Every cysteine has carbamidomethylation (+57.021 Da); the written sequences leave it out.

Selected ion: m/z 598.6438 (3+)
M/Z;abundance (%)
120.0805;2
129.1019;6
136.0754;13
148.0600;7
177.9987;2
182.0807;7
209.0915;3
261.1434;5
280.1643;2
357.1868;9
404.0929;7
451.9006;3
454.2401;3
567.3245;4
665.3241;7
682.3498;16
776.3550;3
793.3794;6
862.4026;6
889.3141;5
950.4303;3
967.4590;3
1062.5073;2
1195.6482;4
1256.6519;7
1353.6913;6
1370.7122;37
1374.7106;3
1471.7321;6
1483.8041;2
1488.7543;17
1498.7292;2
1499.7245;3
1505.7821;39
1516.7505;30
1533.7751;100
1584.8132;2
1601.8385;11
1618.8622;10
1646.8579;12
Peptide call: REAPIDKKGNFNYIE
Assignment confidence: 0.99
Lower-ranked matches: none found
Matched intensity: 72% | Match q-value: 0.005
Fragment matches: 148.0600 [y1], 261.1434 [y2], 357.1868 [b3], 454.2401 [b4], 567.3245 [b5], 682.3498 [b6], 1370.7122 [b12], 1533.7751 [b13], 1646.8579 [b14], 665.3241 [b6-NH3], 1353.6913 [b12-NH3], 1516.7505 [b13-NH3], 1505.7821 [a13], 1618.8622 [a14], 120.0805 [immonium F], 136.0754 [immonium Y]

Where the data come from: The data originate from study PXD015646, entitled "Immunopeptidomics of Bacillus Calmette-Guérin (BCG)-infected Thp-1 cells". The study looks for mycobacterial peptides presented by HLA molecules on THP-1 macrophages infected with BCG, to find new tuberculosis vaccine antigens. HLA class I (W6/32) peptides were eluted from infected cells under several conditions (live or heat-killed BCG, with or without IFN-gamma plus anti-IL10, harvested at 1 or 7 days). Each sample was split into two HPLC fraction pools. Sample conditions: organism: Homo sapiens infected with Mycobacterium bovis BCG; strain: THP-1; material: macrophage-like cells (PMA-differentiated); treatment: infection with BCG-GFP; extract: HLA class I-bound peptides (W6/32 immunoprecipitation); fraction: pooled odd HPLC fractions. Data were acquired on peptides that had not been treated with a protease. The experiment used Orbitrap Fusion Lumos as its mass spectrometer.